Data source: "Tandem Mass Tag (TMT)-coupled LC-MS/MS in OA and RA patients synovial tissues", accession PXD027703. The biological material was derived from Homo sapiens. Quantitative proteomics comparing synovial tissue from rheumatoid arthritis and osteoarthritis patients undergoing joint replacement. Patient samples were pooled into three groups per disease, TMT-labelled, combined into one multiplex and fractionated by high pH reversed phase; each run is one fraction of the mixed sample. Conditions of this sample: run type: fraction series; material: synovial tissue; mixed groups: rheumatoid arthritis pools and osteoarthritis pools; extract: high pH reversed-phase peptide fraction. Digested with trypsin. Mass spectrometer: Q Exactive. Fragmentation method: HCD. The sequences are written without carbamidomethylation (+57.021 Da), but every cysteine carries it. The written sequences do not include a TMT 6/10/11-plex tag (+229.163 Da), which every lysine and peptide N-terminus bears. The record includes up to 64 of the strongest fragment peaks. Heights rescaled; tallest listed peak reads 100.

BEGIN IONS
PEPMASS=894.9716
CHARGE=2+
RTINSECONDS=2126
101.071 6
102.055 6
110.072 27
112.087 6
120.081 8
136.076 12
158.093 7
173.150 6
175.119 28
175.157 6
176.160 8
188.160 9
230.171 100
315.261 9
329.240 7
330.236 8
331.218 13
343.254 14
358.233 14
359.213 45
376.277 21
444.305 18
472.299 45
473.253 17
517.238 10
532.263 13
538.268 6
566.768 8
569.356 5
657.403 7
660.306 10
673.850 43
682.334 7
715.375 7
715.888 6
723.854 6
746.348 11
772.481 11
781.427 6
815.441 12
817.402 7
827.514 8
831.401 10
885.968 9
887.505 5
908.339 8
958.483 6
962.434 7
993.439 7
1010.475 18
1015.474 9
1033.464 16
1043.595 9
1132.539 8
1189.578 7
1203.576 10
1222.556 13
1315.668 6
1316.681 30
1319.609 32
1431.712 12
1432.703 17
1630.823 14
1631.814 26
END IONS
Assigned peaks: [(101.07, "immonium Q"), (102.06, "immonium E"), (112.09, "immonium R-NH3"), (158.09, "y1-NH3"), (175.12, "y1"), (230.17, "tag ion"), (330.24, "a1"), (358.23, "b1"), (473.25, "b2"), (657.40, "y7"), (746.35, "b5"), (827.51, "y9"), (885.97, "precursor-H2O²⁺"), (962.43, "b7"), (1033.46, "b8"), (1043.60, "y11"), (1132.54, "b9"), (1203.58, "b10"), (1316.68, "y14"), (1431.71, "y15"), (1432.70, "y15 M+1")]
ID: QDGSESEAVAVALAGR, 99%
Modified residues: only the fixed ones; Monoisotopic mass: 1787.9216 Da; Mass error: +3.9 ppm; Explained intensity: 37%; Bonds covered: 8 of 15; Source protein: Rho GTPase-activating protein 45 (ARHGAP45, Q92619); Species: Homo sapiens; Stretches of unproven order: G3-E5, S6-E7, V11-G15